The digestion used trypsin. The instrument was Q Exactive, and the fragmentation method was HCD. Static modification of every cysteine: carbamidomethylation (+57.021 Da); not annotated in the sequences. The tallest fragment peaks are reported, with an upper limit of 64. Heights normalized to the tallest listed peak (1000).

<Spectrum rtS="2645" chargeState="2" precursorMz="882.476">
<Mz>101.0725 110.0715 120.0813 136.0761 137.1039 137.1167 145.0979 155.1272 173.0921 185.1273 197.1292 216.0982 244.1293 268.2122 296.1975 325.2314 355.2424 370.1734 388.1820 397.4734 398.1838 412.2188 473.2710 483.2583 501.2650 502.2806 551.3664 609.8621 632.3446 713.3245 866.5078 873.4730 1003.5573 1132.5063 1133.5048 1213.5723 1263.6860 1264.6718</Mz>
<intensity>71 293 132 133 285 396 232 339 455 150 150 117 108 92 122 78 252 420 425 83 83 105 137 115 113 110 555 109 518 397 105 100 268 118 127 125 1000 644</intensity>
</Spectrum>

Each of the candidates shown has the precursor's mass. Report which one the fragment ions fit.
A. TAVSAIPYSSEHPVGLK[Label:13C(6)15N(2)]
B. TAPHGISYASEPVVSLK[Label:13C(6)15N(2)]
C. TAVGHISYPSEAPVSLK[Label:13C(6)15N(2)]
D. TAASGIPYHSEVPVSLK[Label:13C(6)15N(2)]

D fits best. Series b and y, matched ions: 4 for A, 5 for B, 6 for C and 14 for D.

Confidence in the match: firm
Fragment ions:
155.1272 → y1
268.2122 → y2
355.2424 → y3
551.3664 → y5
866.5078 → y8
1003.5573 → y9
502.2806 → y9(2+)
1263.6860 → y11
632.3446 → y11(2+)
173.0921 → b2
244.1293 → b3
388.1820 → b5
501.2650 → b6
1213.5723 → b12
137.1167 → y1-H2O
370.1734 → b5-H2O
483.2583 → b6-H2O
145.0979 → a2
473.2710 → a6
873.4730 → parent-H2O(2+)
197.1292 → int(VP)
216.0982 → int(ASG)
296.1975 → int(VPV)
398.1838 → int(PYH)
713.3245 → int(PYHSEV)
110.0715 → imm. H
136.0761 → imm. Y